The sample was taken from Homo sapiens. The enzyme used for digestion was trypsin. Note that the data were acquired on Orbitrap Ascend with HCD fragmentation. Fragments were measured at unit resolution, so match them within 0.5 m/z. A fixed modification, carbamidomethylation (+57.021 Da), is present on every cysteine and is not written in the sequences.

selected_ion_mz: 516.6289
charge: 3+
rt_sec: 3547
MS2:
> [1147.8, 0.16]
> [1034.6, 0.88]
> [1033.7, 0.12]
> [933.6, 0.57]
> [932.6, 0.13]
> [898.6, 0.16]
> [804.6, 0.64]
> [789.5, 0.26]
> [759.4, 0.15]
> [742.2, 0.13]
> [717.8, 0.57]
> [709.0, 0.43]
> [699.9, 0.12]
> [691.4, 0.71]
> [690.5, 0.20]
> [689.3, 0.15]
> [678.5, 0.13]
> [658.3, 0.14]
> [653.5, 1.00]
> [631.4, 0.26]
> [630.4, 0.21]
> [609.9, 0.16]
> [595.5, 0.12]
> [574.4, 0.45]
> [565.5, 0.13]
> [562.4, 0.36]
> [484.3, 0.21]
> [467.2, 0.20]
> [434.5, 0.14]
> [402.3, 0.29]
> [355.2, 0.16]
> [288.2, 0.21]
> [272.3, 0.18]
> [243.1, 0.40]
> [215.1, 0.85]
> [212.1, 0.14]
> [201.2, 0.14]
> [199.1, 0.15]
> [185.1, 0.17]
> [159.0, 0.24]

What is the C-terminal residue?
Lysine, K.

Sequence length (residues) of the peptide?
Number of residues: 13.

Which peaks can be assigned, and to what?
562.4 (y4+) | 691.4 (y5+) | 804.6 (y6+) | 933.6 (y7+) | 467.2 (y7++) | 1034.6 (y8+) | 1147.8 (y9+) | 574.4 (y9++) | 609.9 (y10++) | 653.5 (y11++) | 717.8 (y12++) | 243.1 (b2+) | 201.2 (b4++) | 565.5 (y9-H2O++) | 709.0 (y12-H2O++) | 215.1 (a2+)

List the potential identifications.
LESALTELEQLR[Label:13C(6)15N(4)]K[Label:13C(6)15N(2)]
Match confidence: 99%